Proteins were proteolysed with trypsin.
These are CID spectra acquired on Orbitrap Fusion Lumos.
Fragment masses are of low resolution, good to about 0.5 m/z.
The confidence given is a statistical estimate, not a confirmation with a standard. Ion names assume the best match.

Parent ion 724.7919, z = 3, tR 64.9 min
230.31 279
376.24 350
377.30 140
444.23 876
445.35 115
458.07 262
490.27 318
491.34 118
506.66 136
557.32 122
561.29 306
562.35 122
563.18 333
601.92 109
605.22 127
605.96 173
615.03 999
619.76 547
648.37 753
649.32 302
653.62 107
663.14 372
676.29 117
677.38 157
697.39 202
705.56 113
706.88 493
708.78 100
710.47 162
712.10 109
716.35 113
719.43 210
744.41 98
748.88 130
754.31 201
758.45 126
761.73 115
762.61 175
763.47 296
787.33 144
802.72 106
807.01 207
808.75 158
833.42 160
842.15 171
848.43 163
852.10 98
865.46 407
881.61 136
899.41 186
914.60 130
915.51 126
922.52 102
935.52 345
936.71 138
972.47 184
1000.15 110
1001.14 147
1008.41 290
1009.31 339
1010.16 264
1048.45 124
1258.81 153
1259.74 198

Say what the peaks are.
y1 +K(+229.16) 376.24, y2 +N 490.27, y3 +A 561.29, y4 +S 648.37, y6 +SL 848.43, y7 +S 935.52, y8 +L 1048.45, y10 +PL 1258.81, y11(2+) +K(+229.16) 808.75, y12(2+) +L 865.46, y13(2+) +D 922.52, b2 +(+229.16)-VD 444.23, b3 +L 557.32, b4 +K(+229.16) 914.60, b4(2+) 458.07, b6(2+) +PL 563.18, b7(2+) +L 619.76, b8(2+) +S 663.14, b9(2+) +S 706.88, b10(2+) +L 763.47, b11(2+) +S 807.01, b12(2+) +A 842.15, y5-NH3 744.41, b9-H2O(2+) 697.39, b2 isotope 445.35, y2 isotope 491.34, y3 isotope 562.35, y4 isotope 649.32, y7 isotope 936.71

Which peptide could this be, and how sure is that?
* (+229.16)-VDLK(+229.16)PLLSSLSANK(+229.16) (very high)

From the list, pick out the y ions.
y1, y2, y3, y4, y6, y7, y8, y10, y11, y12 and y13.